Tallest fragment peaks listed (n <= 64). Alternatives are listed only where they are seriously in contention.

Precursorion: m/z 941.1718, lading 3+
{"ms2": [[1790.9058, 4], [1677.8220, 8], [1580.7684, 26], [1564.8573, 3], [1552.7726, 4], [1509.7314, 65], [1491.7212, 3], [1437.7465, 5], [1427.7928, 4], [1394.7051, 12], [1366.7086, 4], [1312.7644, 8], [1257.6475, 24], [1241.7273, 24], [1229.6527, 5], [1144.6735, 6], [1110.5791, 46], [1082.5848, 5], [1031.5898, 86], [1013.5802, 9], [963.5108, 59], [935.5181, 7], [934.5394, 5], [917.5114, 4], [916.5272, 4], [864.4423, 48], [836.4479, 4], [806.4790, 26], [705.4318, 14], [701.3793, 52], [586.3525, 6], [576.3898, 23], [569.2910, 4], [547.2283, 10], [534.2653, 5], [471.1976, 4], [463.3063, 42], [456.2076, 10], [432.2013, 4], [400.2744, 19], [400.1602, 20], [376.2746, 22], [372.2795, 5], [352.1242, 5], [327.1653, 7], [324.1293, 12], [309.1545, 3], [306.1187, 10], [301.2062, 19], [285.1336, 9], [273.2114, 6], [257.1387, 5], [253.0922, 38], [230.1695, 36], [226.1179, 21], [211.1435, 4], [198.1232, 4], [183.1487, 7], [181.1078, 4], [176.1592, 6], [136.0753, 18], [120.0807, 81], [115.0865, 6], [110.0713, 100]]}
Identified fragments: y1 (376.2746) | y2 (463.3063) | y3 (576.3898) | y4 (705.4318) | y5 (806.4790) | y6 (934.5394) | y7 (1031.5898) | y8 (1144.6735) | y9 (1241.7273) | y10 (1312.7644) | y11 (1427.7928) | y12 (1564.8573) | b1 (301.2062) | b2 (400.2744) | b3 (586.3525) | b4 (701.3793) | b5 (864.4423) | b6 (963.5108) | b7 (1110.5791) | b8 (1257.6475) | b9 (1394.7051) | b10 (1509.7314) | b11 (1580.7684) | b12 (1677.8220) | b13 (1790.9058) | y6-H2O (916.5272) | y6-NH3 (917.5114) | y7-H2O (1013.5802) | b10-H2O (1491.7212) | a1 (273.2114) | a2 (372.2795) | a5 (836.4479) | a6 (935.5181) | a7 (1082.5848) | a8 (1229.6527) | a9 (1366.7086) | a11 (1552.7726) | int. PL-CO (183.1487) | int. PQ-CO (198.1232) | int. PL (211.1435) | int. PQ (226.1179) | int. HD (253.0922) | int. FH-CO (257.1387) | int. FH (285.1336) | int. PQT-H2O (309.1545) | int. HDA (324.1293) | int. PQT (327.1653) | int. FHD (400.1602) | int. FFH (432.2013) | int. PQTE (456.2076) | int. FHDA (471.1976) | int. FFHD (547.2283) | int. PQTEI (569.2910) | immonium H (110.0713) | immonium F (120.0807) | immonium Y (136.0753) | whole tag (230.1695)
Match: (+229.16)-AVWDYVFFHDAPLPQTEISK(+229.16), 99%
Mods: a TMT 6/10/11-plex tag on the N-terminus and a TMT 6/10/11-plex tag on K20
Formula: C129[13C]8H199N27[15N]2O35
Theoretical neutral mass: 2820.4892 Da
Matched intensity: 96%
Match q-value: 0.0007
Protein match: leucine--tRNA ligase (NEMVEDRAFT_v1g107058, A7S766)
Protein positions: 506-525
Order not shown by the fragments: none

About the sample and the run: Sampled organism(s): Nematostella vectensis. The sample: material: decellularized mesoglea (extracellular matrix). The peptides come from proteins digested with trypsin. The experiment used Q Exactive as its mass spectrometer.